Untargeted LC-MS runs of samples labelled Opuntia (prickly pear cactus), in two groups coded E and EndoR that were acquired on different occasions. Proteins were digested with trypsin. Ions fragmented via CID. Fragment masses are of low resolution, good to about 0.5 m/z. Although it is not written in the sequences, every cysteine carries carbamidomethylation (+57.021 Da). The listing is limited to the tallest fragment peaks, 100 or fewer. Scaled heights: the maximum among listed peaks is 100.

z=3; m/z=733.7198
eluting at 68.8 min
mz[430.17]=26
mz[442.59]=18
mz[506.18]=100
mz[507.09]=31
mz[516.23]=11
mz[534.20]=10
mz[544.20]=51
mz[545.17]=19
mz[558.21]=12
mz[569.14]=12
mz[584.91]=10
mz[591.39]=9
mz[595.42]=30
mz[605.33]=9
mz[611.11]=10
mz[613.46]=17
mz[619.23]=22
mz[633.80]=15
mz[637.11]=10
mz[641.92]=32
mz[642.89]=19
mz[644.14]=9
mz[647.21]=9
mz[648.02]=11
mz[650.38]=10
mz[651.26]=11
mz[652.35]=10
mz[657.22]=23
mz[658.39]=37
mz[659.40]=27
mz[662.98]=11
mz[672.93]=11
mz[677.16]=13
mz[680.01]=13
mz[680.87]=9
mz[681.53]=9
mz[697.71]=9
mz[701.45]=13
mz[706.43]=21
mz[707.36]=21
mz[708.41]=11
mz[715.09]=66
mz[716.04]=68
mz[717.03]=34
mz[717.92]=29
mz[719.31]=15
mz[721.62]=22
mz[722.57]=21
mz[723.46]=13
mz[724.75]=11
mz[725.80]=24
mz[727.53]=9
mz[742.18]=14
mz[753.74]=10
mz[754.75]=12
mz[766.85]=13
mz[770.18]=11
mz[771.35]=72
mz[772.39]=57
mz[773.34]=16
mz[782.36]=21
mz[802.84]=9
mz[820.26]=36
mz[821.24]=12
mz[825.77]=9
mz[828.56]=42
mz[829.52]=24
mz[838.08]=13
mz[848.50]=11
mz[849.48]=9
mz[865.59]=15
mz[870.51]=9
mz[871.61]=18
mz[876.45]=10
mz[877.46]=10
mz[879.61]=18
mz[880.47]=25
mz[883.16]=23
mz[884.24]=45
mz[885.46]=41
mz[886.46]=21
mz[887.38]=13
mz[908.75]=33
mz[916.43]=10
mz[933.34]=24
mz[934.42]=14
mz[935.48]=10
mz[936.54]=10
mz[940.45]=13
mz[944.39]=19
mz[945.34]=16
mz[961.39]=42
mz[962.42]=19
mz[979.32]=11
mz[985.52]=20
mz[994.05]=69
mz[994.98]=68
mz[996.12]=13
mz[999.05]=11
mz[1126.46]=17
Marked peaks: 430.17 (y4), 544.20 (y5 +N), 657.22 (y6 +I), 771.35 (y7 +N), 516.23 (y9++ +FI), 936.54 (y16++), 994.05 (y17++ +D), 584.91 (b10++), 658.39 (b11++ +F), 828.56 (b14++ +INI), 715.09 (b12++ or y12++), 545.17 (y5 iso1)
Proposed peptide: LVDLSNKPDWFININPEGK
P(correct): 99%
Formula: C101H155N25O30
Precursor mass error: +0.2 ppm
Cleavages seen: 8 of 18
Order not fixed by the main ion series: L1-V2, L4-W10, P16-K19